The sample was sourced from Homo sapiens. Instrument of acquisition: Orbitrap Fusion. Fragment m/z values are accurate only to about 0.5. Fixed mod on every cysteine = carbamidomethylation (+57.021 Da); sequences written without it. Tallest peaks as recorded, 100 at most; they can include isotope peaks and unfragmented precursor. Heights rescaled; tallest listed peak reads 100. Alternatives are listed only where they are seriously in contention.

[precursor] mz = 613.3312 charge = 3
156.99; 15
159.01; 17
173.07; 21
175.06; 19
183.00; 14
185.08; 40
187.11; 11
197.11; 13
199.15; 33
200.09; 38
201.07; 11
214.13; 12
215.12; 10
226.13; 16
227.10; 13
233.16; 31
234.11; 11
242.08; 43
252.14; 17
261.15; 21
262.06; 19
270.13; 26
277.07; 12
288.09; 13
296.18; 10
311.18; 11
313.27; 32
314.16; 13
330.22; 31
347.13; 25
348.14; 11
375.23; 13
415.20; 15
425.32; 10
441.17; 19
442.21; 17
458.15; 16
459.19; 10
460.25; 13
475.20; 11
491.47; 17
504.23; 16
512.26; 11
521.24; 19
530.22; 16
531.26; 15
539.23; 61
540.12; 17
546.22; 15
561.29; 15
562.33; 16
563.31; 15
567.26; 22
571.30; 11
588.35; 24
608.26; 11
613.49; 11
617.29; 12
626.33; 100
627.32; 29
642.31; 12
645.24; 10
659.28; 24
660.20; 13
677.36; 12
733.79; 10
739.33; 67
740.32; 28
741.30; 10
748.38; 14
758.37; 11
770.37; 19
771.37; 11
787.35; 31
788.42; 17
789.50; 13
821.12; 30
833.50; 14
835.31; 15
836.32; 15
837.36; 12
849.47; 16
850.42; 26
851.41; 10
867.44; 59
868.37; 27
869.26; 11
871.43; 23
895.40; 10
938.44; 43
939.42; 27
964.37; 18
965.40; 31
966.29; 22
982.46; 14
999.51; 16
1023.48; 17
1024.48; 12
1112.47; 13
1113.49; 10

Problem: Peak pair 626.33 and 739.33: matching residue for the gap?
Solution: The peaks are 113.00 apart, matching leucine or isoleucine (L/I) with residue mass 113.08.

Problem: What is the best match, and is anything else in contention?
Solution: IQAQFAQLAQLSPQER(+10) (99%)

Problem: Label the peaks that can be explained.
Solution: 626.33 -> y5; 739.33 -> y6; 539.23 -> y4; 867.44 -> y7; 242.08 -> b2; 938.44 -> y8; 185.08 -> y1; 313.27 -> b3; 787.35 -> b7; 330.22 -> b6++; 627.32 -> y5 iso1; 740.32 -> y6 iso1; 939.42 -> y8 iso1; 868.37 -> y7 iso1; 850.42 -> y7-NH3; 588.35 -> b5; 659.28 -> b6; 770.37 -> b7-NH3; 441.17 -> b4; 521.24 -> y4-H2O; 442.21 -> y3; 540.12 -> y4 iso1; 788.42 -> b7 iso1; 314.16 -> y2; 660.20 -> b6 iso1; 214.13 -> a2; 642.31 -> b6-NH3; 771.37 -> b7-NH3 iso1; 608.26 -> y5-H2O; 851.41 -> y7-NH3 iso1

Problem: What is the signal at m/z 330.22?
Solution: For m/z 330.22, the assignment is b6++: the first 6 residues (IQAQFA), charge 2+.

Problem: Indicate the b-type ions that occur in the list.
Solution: b2, b3, b4, b5, b6 and b7.

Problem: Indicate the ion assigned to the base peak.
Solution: m/z 626.33 represents y5, namely the last 5 residues (SPQER), charge 1+.

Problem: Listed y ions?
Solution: y1, y2, y3, y4, y5, y6, y7 and y8.